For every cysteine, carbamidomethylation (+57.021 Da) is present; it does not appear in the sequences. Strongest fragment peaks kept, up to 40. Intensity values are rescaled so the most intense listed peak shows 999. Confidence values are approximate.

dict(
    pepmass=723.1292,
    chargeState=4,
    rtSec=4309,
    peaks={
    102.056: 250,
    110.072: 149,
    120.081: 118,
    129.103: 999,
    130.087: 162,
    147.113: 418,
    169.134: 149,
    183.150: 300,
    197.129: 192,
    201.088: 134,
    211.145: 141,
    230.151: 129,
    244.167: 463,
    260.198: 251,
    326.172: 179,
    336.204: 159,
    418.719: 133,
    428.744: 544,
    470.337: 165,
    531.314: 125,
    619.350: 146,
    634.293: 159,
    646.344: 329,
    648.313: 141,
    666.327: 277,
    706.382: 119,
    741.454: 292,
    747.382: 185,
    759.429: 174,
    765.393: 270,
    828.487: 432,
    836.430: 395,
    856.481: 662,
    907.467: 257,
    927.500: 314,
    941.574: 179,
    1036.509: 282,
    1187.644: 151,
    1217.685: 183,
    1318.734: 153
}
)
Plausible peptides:
1) VVHGGESVAAEPVLKEDTGSAPIDVSTPK (0.90)
Modified residues: none
Calculated monoisotopic mass: 2888.4767 Da
Precursor error: +3.8 ppm
Matched intensity: 73%
Bonds covered: 12 of 28
Source protein: Uncharacterized protein (CAALFM_C600930CA, Q59WV8)
Location: 112-140
Species: Candida albicans
Residues whose order the peaks leave open: V1-H3, G4-S7, P12-A21, V25-T27
Interpreted peaks:
102.06: immonium E
110.07: immonium H
129.10: y1-H2O
130.09: y1-NH3
147.11: y1
169.13: PV-CO internal
183.15: PI-CO internal
197.13: PV internal
201.09: AE internal
211.15: PI internal
244.17: y2
326.17: EPV internal
336.20: b3
418.72: b9++
428.74: y8++
531.31: y5
646.34: y6
648.31: b7-H2O
666.33: b7
747.38: b8-H2O
759.43: y7
765.39: b8
836.43: b9
856.48: y8
907.47: b10
1036.51: b11
Probably co-isolated: KTFEISPSSPIIK, charge 2, m/z 723.92; its peaks: b2 230.15, y2 260.20, y4 470.34, b5 619.35, b6 706.38, y7 741.45, y8 828.49, y9 941.57, y11 1217.69, y12 1318.73

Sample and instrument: Organism: Candida albicans. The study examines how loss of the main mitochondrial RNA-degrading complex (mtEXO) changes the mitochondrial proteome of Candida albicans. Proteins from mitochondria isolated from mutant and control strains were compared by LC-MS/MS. Sample conditions: material: isolated mitochondria; extract: FASP trypsin digest. Digested with trypsin. Fragmentation: HCD; instrument: LTQ Orbitrap Elite.